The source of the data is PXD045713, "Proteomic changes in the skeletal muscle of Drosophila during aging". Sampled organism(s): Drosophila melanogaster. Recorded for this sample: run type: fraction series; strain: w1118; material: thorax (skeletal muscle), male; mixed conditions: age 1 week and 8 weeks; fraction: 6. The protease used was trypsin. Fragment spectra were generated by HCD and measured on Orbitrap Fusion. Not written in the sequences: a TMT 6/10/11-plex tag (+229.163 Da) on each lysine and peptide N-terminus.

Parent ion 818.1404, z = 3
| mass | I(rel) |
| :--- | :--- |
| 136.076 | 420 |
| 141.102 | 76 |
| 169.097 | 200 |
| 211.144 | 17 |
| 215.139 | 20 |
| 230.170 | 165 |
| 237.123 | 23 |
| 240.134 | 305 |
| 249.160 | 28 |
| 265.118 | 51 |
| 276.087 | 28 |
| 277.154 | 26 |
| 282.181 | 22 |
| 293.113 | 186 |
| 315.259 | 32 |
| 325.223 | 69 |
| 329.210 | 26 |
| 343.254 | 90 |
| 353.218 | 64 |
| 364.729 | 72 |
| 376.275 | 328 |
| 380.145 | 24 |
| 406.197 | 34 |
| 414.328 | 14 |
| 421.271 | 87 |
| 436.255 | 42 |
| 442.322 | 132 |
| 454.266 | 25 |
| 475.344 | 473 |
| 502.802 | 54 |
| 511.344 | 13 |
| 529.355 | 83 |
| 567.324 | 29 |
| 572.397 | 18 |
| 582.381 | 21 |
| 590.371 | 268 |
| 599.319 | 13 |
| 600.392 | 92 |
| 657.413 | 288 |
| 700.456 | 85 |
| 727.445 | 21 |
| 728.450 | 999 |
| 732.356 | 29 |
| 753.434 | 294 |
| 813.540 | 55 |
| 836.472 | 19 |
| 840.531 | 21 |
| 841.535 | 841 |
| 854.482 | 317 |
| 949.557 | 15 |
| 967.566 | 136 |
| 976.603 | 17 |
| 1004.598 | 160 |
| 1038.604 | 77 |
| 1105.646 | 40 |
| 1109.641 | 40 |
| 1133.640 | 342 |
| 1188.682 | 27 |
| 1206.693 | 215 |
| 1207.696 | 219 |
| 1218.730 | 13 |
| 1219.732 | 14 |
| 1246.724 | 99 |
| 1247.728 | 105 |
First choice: LVSAGAIYELPAALTYDVK - 99%
Elemental formula: C109[13C]8H188N22[15N]2O32
Theoretical neutral mass: 2451.4031 Da
Intensity explained: 94%
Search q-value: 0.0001
Neutral mass: 2451.399 Da
Residues the ladder does not order: none
Peak annotations:
m/z 376.275: y1
m/z 475.344: y2
m/z 590.371: y3
m/z 753.434: y4
m/z 854.482: y5
m/z 967.566: y6
m/z 1038.604: y7
m/z 1109.641: y8
m/z 1206.693: y9
m/z 343.254: b1
m/z 442.322: b2
m/z 529.355: b3
m/z 600.392: b4
m/z 657.413: b5
m/z 728.450: b6
m/z 841.535: b7
m/z 1004.598: b8
m/z 1133.640: b9
m/z 1246.724: b10
m/z 836.472: y5-H2O
m/z 949.557: y6-H2O
m/z 1188.682: y9-H2O
m/z 511.344: b3-H2O
m/z 582.381: b4-H2O
m/z 315.259: a1
m/z 414.328: a2
m/z 572.397: a4
m/z 700.456: a6
m/z 813.540: a7
m/z 976.603: a8
m/z 1105.646: a9
m/z 1218.730: a10
m/z 141.102: internal-PA-CO
m/z 169.097: internal-PA
m/z 211.144: internal-LP
m/z 215.139: internal-LT
m/z 237.123: internal-TY-CO
m/z 240.134: internal-PAA
m/z 249.160: internal-IY-CO
m/z 265.118: internal-TY
m/z 277.154: internal-IY
m/z 282.181: internal-LPA
m/z 293.113: internal-YE
m/z 353.218: internal-LPAA
m/z 380.145: internal-TYD
m/z 406.197: internal-IYE
m/z 454.266: internal-PAALT
m/z 136.076: Y immonium
m/z 230.170: intact tag
m/z 1207.696: y9+i
m/z 1219.732: a10+i
m/z 1247.728: b10+i